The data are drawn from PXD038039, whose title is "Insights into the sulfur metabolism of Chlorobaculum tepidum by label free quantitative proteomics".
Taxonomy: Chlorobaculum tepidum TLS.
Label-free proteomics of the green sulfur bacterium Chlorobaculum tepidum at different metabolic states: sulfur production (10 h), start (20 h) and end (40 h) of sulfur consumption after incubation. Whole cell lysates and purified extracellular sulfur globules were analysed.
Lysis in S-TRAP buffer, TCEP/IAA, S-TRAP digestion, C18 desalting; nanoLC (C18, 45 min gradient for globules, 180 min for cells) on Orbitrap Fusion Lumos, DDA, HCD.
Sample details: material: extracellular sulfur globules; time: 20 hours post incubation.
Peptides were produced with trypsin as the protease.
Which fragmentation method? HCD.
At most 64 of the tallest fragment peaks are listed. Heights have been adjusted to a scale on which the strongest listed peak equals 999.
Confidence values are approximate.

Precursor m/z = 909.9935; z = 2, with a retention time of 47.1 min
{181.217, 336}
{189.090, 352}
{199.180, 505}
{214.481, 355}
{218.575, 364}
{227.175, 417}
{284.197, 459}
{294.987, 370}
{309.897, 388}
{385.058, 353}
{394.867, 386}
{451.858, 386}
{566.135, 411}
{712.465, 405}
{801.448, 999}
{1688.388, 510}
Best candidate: ILGFAGAAGM(ox)LPNLASATK
Probability correct: 0.60
Neutral mass: 1817.972 Da
Interpreted peaks: 199.180 a2, 227.175 b2, 284.197 b3, 801.448 y8